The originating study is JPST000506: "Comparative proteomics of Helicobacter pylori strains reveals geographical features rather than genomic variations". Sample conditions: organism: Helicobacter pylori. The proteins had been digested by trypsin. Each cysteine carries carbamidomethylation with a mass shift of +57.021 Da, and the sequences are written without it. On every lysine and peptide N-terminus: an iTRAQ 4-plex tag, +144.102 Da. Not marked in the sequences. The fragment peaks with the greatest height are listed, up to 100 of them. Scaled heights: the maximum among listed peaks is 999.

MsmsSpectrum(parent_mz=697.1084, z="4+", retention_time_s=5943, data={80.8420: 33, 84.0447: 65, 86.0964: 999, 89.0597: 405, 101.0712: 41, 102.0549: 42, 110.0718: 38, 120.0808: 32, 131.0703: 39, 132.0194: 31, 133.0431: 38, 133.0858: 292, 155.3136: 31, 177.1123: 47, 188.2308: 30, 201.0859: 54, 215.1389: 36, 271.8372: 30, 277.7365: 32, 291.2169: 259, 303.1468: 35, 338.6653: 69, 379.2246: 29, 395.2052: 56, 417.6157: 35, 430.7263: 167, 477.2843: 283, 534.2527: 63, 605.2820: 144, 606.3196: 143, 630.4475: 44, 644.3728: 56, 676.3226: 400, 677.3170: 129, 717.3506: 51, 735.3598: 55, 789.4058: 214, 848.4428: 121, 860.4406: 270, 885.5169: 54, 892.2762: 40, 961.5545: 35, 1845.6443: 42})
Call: CTQAALALAELCYNTLLEEGEK
Reliability: good
Mods: only the fixed ones; Monoisotopic mass: 2784.3918 Da; Error: +4.6 ppm; Backbone bonds with an ion: 10 of 21; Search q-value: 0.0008; Residues whose order the peaks leave open: C1-Q3, L8-L16, G20-E21
Annotation: 86.10 [immonium L/I], 676.32 [b5], 477.28 [y3], 860.44 [b7], 291.22 [y1], 789.41 [b6], 605.28 [b4], 606.32 [y4], 848.44 [y6], 84.04 [immonium E-H2O], 534.25 [b3], 735.36 [y5], 201.09 [int AE], 717.35 [y5-H2O], 102.05 [immonium E], 101.07 [immonium Q], 133.04 [immonium C(cam)], 215.14 [int TL]